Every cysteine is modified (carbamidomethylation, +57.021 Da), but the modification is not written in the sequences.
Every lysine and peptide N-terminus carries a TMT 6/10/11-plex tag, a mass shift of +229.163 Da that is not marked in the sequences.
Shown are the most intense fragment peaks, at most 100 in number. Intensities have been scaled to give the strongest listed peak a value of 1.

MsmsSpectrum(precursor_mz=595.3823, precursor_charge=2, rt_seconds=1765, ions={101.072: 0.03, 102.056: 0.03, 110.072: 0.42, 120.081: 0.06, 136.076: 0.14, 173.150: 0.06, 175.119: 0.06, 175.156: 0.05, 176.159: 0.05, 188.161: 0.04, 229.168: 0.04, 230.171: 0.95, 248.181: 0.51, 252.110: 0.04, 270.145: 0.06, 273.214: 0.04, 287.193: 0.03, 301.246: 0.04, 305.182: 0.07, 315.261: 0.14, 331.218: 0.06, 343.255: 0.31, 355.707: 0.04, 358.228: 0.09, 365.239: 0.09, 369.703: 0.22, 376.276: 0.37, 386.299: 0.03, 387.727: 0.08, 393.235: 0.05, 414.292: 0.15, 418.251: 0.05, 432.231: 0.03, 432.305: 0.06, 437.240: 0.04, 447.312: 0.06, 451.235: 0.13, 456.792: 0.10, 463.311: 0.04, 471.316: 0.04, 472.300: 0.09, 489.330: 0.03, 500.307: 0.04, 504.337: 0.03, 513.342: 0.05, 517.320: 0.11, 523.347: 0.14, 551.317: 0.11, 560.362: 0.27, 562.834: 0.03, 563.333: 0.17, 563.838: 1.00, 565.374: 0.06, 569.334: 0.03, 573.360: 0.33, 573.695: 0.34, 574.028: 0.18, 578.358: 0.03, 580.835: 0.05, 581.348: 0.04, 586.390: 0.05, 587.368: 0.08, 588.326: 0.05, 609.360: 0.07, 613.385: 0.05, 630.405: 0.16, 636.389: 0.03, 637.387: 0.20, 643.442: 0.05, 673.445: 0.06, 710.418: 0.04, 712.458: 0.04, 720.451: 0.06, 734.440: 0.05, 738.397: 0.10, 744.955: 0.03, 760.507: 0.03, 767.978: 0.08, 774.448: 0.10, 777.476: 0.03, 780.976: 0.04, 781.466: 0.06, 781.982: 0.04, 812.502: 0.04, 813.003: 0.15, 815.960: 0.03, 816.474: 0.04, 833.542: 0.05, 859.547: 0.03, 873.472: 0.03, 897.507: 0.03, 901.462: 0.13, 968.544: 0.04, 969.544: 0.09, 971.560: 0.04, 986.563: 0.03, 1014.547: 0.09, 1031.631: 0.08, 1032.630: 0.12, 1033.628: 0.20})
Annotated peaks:
y1	376.28
y2	463.31
y3	560.36
y4	673.45
y6	859.55
b1	331.22
b2	418.25
b3	517.32
b4	630.41
a3	489.33
cleaved tag	230.17
Rank 1: TSVIPSK
Estimated probability: 90%
Elemental formula: C48[13C]8H98N10[15N]2O15
Error: +1.4 ppm
Intensity explained: 20%
Bond coverage: 6 of 6

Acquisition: The biological source of the sample is Rattus norvegicus. Proteins were subjected to digestion with trypsin. Spectra were acquired by HCD fragmentation; the instrument was Q Exactive HF.